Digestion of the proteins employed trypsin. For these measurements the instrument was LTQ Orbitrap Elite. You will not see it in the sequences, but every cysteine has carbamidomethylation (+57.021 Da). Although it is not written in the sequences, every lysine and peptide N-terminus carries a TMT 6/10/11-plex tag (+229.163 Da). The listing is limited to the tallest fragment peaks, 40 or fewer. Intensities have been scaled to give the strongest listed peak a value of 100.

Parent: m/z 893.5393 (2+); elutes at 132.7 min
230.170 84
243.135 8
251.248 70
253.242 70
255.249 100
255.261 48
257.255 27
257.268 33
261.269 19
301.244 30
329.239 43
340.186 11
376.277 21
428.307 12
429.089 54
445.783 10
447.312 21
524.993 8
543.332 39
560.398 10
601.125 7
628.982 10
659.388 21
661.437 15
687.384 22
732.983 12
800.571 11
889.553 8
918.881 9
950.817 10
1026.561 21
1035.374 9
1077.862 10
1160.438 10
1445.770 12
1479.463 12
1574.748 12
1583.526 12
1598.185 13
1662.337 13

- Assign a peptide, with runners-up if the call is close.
  1. VVDGSPIEVTLAK, almost certain, 99%

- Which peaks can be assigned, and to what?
  intact tag = 230.170, b1 = 329.239, b3 = 543.332, a1 = 301.244, b5 = 687.384, a5 = 659.388, y1 = 376.277, b8 = 1026.561, y2 = 447.312, y4 = 661.437, b2 = 428.307, internal PIE = 340.186, y3 = 560.398, y6 = 889.553

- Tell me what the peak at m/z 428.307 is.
  Identity of m/z 428.307: b2 - the first 2 residues (VV), charge 1+.

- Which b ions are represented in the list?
  b1, b2, b3, b5 and b8.

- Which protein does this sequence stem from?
  APOBEC1 complementation factor (A0A3Q2CSH6), residues 291 to 303.